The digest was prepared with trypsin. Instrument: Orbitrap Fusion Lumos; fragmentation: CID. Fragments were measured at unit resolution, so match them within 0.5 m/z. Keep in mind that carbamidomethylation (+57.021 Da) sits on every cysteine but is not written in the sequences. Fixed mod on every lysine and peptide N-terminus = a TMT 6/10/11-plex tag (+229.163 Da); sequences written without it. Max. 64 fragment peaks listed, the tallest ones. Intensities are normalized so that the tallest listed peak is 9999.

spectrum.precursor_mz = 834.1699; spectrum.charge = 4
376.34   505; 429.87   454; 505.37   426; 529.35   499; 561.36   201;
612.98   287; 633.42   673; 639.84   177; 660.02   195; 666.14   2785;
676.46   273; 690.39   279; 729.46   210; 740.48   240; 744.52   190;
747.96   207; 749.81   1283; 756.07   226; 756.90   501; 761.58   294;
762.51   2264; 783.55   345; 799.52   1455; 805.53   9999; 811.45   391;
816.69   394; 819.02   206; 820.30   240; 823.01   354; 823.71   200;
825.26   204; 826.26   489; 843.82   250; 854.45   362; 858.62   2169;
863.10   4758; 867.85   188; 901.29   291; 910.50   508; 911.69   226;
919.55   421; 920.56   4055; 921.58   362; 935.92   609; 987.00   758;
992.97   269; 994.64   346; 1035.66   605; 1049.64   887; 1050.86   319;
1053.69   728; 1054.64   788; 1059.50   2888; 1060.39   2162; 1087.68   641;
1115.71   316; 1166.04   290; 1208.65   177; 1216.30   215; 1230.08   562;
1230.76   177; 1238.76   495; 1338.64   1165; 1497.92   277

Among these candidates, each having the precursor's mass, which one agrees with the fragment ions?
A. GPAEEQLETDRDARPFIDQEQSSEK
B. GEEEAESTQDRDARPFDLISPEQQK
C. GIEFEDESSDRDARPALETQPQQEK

C.

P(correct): 99%
Matched peaks: 376.34 is y1, 505.37 is y2, 633.42 is y3, 761.58 is y4, 858.62 is y5, 429.87 is y5^2+, 1087.68 is y7, 1497.92 is y11, 863.10 is y13^2+, 666.14 is y15^3+, 762.51 is y18^3+, 529.35 is b3, 676.46 is b4, 1049.64 is b7, 1338.64 is b10, 747.96 is b11^2+, 1059.50 is b17^2+, 1238.76 is b20^2+, 799.52 is y19-H2O^3+, 749.81 is b18^3+ or y11^2+, 805.53 is b5 or b12^2+, 920.56 is b6 or y14^2+